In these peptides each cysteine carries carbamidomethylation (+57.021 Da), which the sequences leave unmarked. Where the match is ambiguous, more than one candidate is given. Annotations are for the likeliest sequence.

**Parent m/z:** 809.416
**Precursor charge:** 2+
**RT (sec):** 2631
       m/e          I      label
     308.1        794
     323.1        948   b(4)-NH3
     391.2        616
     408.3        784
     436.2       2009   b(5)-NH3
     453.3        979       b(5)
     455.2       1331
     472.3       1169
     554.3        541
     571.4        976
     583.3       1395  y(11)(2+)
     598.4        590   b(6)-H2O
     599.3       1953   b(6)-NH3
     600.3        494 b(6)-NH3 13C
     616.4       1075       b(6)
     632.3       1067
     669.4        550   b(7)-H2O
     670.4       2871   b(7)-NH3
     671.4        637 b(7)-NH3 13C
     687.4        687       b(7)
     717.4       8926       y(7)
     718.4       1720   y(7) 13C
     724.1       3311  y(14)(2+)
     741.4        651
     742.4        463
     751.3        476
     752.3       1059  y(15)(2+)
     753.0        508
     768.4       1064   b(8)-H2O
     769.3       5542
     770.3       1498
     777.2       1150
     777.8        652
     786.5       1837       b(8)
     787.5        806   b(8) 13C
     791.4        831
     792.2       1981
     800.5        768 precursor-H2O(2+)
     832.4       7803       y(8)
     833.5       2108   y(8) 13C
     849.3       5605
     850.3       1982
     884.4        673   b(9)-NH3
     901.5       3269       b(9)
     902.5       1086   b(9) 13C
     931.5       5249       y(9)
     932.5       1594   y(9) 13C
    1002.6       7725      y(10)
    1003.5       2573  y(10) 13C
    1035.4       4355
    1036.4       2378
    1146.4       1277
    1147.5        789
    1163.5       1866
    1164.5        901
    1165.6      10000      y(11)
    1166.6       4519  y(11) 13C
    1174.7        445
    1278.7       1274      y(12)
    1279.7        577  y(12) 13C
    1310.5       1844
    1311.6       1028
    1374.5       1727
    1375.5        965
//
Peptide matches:
1. NGPALYAVDPSGTSLR (99%)
Modifications: none
Molecular formula: C70H112N20O24
Matched intensity: 64%
Cleavages seen: 8 of 15
Protein match: Proteasome subunit alpha type-3 (CHLRE_14g619550v5, A8HP17)
Species: Chlamydomonas reinhardtii
Neutral mass: 1616.817 Da
Residues whose order the peaks leave open: P3-A4, P10-R16

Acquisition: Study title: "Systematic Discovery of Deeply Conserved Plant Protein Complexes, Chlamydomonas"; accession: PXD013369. Sample from Chlamydomonas reinhardtii. Protein cleavage by trypsin. The data were collected using CID fragmentation. MS2 resolution: low (0.5 m/z tolerance).